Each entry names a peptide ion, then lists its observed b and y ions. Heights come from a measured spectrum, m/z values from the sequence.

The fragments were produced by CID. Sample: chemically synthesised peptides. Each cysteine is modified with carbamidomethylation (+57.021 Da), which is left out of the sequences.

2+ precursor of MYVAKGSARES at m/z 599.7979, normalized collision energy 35
295.11	64	b2
367.69	12	y7++
391.19	6	y3
394.18	54	b3
403.21	8	y8++
452.75	62	y9++
462.23	10	y4
465.22	21	b4
482.76	23	b9++
534.28	38	y10++
547.28	57	b10++
549.26	17	y5
593.31	8	b5
606.28	100	y6
650.33	1	b6
734.38	77	y7
737.37	10	b7
805.42	97	y8
904.48	42	y9
964.50	5	b9

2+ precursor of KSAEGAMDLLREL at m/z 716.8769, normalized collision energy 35
216.13	2	b2
287.17	3	b3
379.72	3	y6++
416.21	10	b4
417.25	20	y3
445.24	1	y7++
473.24	5	b5
508.76	3	b10++
530.33	21	y4
544.27	10	b6
573.79	3	y10++
586.81	35	b11++
609.31	2	y11++
643.41	100	y5
651.33	59	b12++
652.83	7	y12++
675.31	11	b7
758.44	34	y6
790.34	59	b8
889.48	46	y7
903.42	10	b9
960.52	21	y8
1016.51	16	b10
1017.54	91	y9
1146.58	24	y10
1172.61	3	b11
1217.62	38	y11
1304.65	75	y12

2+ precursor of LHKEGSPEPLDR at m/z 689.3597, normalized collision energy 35
251.15	57	b2
290.15	2	y2
379.25	13	b3
403.23	1	y3
500.28	43	y4
508.29	28	b4
564.29	77	y10++
565.31	42	b5
629.33	4	y5
632.82	58	y11++
652.34	30	b6
726.38	67	y6
749.39	1	b7
813.41	18	y7
870.43	78	y8
878.44	24	b8
999.47	100	y9
1088.57	2	b10
1127.57	94	y10
1203.60	29	b11

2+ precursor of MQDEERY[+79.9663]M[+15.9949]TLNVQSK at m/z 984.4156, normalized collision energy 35
362.20	5	y3
375.13	1	b3
461.27	7	y4
504.18	1	b4
575.31	17	y5
633.22	1	b5
640.72	1	b9++
668.31	2	y10++
688.40	8	y6
697.26	2	b10++
732.83	2	y11++
754.28	5	b11++
789.32	17	b6
797.35	13	y12++
803.82	8	b12++
854.87	9	y13++
867.85	2	b13++
911.36	4	b14++
918.90	5	y14++
936.48	100	y8
1032.35	3	b7
1179.38	5	b8
1280.43	2	b9
1335.61	1	y10
1393.52	6	b10
1464.66	1	y11
1507.56	3	b11
1606.63	4	b12

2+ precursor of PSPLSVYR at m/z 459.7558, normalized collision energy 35
175.12	7	y1
185.09	100	b2
282.14	2	b3
319.19	1	y5++
338.18	9	y2
367.71	6	y6++
395.23	10	b4
437.25	13	y3
482.26	2	b5
524.28	48	y4
581.33	2	b6
637.37	9	y5
734.42	96	y6
821.45	4	y7

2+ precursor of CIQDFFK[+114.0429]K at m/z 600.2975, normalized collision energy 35
274.12	28	b2
389.25	21	y2
402.18	18	b3
463.74	5	y6++
517.21	22	b4
520.28	4	y7++
527.24	1	b7++
536.32	42	y3
664.28	9	b5
683.39	37	y4
798.41	62	y5
811.34	7	b6
926.47	100	y6
1039.56	1	y7
1053.48	19	b7

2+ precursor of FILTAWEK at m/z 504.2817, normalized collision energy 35
261.16	29	b2
374.24	9	b3
462.23	4	y3
475.29	7	b4
533.27	6	y4
546.33	1	b5
634.32	22	y5
747.40	100	y6
860.49	2	y7
861.45	2	b7

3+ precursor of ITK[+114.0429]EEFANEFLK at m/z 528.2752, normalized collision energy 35
215.14	21	b2
260.20	6	y2
293.66	3	b4++
325.68	7	y5++
358.18	8	b5++
361.20	18	y6++
407.27	13	y3
431.72	33	b6++
434.73	43	y7++
457.28	3	b3
467.24	38	b7++
499.25	4	y8++
536.31	13	y4
563.77	2	y9++
586.32	6	b4
588.78	6	b9++
650.35	80	y5
662.31	9	b10++
684.84	100	y10++
715.36	23	b5
718.86	28	b11++
721.39	74	y6
735.37	58	y11++
862.43	11	b6
868.46	17	y7
933.47	4	b7
997.50	1	y8